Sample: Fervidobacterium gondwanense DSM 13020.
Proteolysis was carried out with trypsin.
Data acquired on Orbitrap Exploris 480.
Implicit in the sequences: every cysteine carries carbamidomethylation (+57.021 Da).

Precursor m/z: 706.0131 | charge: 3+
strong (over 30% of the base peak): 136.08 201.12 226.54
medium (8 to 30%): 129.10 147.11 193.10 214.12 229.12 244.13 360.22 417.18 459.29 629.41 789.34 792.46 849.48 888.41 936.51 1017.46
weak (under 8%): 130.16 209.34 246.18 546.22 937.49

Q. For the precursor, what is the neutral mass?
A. 2115.017 Da [(m/z − 1.00728) × 3].

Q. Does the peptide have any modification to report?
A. None to report.

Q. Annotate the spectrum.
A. 147.11 -> y1 | 246.18 -> y2 | 360.22 -> y3 | 459.29 -> y4 | 629.41 -> y6 | 792.46 -> y7 | 849.48 -> y8 | 936.51 -> y9 | 229.12 -> b2 | 888.41 -> b8 | 1017.46 -> b9 | 129.10 -> y1-H2O | 201.12 -> a2 | 214.12 -> int. VN | 244.13 -> int. DK | 417.18 -> int. PGFD | 546.22 -> int. PGFDE | 136.08 -> Imm-Y

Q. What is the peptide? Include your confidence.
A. DIDKPGFDEYSGYGLVNVK (99%)

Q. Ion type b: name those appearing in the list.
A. b2, b8 and b9.

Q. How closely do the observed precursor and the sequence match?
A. By calculation the m/z is 706.0126, which means an error of +0.7 ppm.

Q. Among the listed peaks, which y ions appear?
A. y1, y2, y3, y4, y6, y7, y8 and y9.

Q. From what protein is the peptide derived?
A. Serine protease, subtilisin family (SAMN02745226_01890, A0A1M7TDR3), residues 447 to 465.